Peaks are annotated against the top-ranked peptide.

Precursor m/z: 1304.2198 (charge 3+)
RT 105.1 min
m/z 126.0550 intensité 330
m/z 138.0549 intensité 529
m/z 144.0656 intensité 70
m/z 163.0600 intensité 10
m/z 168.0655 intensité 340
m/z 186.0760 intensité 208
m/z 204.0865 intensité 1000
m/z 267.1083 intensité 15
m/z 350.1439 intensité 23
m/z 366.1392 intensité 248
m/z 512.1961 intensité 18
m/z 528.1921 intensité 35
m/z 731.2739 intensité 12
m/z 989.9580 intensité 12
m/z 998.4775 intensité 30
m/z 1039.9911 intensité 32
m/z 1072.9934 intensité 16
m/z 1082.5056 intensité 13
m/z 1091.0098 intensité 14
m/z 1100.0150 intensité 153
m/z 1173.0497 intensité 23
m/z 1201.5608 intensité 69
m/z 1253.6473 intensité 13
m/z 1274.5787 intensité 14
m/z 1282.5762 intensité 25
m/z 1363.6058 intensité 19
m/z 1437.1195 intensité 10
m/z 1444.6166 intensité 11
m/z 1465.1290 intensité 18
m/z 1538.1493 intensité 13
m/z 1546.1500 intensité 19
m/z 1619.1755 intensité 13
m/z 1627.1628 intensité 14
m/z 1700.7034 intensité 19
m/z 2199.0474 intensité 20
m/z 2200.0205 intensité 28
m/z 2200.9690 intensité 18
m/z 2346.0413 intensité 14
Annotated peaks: no assignments
Likeliest peptide: unknown

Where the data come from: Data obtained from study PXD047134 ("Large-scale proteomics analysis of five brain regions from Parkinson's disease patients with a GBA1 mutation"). This one is from Homo sapiens. Conditions of this sample: material: brain tissue; clinical group: idiopathic Parkinson's disease. The peptides come from proteins digested with trypsin. Instrument = Q Exactive HF; fragmentation = HCD.